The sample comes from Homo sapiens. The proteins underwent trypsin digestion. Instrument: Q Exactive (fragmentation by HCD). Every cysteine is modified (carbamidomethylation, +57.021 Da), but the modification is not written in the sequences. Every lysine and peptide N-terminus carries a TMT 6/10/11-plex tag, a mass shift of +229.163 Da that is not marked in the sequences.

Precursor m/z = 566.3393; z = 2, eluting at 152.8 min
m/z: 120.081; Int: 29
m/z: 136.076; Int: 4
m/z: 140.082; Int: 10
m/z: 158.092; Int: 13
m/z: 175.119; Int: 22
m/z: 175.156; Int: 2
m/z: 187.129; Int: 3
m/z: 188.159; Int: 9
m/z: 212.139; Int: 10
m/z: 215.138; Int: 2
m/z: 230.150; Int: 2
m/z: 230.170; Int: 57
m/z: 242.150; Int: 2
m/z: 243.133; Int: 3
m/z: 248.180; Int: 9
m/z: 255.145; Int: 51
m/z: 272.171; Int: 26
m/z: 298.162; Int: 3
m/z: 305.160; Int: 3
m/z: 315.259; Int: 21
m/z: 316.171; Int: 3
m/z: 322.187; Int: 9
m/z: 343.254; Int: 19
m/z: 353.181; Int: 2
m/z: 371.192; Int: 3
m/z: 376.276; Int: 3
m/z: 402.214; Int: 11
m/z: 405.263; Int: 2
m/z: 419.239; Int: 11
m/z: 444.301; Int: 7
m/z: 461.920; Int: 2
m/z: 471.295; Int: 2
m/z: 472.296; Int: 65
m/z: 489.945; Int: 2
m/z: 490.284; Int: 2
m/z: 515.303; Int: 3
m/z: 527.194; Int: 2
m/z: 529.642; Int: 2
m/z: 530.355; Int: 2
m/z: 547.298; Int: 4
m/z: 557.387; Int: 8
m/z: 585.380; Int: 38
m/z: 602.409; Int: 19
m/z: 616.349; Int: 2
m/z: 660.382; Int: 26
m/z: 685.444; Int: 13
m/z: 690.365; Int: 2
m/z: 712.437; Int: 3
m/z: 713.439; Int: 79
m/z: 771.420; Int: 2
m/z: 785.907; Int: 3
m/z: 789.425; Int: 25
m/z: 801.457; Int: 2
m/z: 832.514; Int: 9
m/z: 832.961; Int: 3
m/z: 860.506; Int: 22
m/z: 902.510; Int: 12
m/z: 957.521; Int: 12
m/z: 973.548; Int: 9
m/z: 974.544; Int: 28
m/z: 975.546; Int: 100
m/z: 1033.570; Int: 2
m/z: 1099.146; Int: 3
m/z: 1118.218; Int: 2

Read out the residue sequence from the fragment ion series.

The 2+ precursor at m/z 566.3393 corresponds to a neutral mass of 1130.664 Da.

Reading from the C-terminal end, the y series starts at water plus a proton (19.018):
y1 175.119: +156.101 = R
y2 272.171: +97.052 = P
y3 419.239: +147.068 = F
y4 547.298: +128.059 = Q
y5 660.382: +113.084 = L/I
y6 789.425: +129.043 = E
Gap between the last y ion and the whole peptide (MH+): 342.25 = L/I with the terminal +229.16

b series, N-terminal end first, starting from the mass of a proton (1.007):
b1 343.254: +342.247 = L/I with the terminal +229.16
b2 472.296: +129.042 = E
b3 585.380: +113.084 = L/I
b4 713.439: +128.059 = Q
b5 860.506: +147.067 = F
Mass difference, last b ion to MH+ minus H2O: 253.15 = a gap that could be P + R

So the match is LELQFPR, and its mass works out to 1130.665 Da. These steps cannot tell L from I.

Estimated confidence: 0.99
Annotated peaks: 175.12 = y1, 272.17 = y2, 419.24 = y3, 547.30 = y4, 660.38 = y5, 789.43 = y6, 343.25 = b1, 472.30 = b2, 585.38 = b3, 713.44 = b4, 860.51 = b5, 158.09 = y1-NH3, 255.15 = y2-NH3, 402.21 = y3-NH3, 771.42 = y6-H2O, 315.26 = a1, 444.30 = a2, 557.39 = a3, 685.44 = a4, 832.51 = a5, 215.14 = internal-EL-CO, 242.15 = internal-LQ, 243.13 = internal-EL, 353.18 = internal-ELQ-H2O, 371.19 = internal-ELQ, 120.08 = imm. F, 230.17 = whole tag